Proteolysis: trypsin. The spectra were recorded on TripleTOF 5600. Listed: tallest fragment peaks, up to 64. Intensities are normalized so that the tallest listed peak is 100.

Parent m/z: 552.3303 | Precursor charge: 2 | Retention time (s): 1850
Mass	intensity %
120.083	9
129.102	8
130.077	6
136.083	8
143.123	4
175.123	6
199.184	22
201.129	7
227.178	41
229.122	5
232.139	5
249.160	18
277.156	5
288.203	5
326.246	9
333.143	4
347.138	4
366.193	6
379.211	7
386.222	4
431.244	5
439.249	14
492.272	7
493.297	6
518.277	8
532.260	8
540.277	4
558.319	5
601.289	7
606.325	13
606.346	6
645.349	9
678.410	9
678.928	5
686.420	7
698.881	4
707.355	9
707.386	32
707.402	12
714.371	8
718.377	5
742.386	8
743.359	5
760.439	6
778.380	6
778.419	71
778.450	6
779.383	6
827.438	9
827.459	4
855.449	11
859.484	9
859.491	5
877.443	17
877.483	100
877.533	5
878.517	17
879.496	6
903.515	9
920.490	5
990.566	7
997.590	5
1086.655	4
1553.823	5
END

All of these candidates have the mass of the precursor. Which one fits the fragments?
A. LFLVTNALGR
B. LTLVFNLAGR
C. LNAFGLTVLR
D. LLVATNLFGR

Option D, LLVATNLFGR.

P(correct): 99%
What each peak is: 120.083 immonium F, 199.184 a2, 227.178 b2, 232.139 y2, 326.246 b3, 379.211 y3, 439.249 y8^2, 606.346 y5, 707.386 y6, 778.419 y7, 859.484 y8-H2O, 877.483 y8, 990.566 y9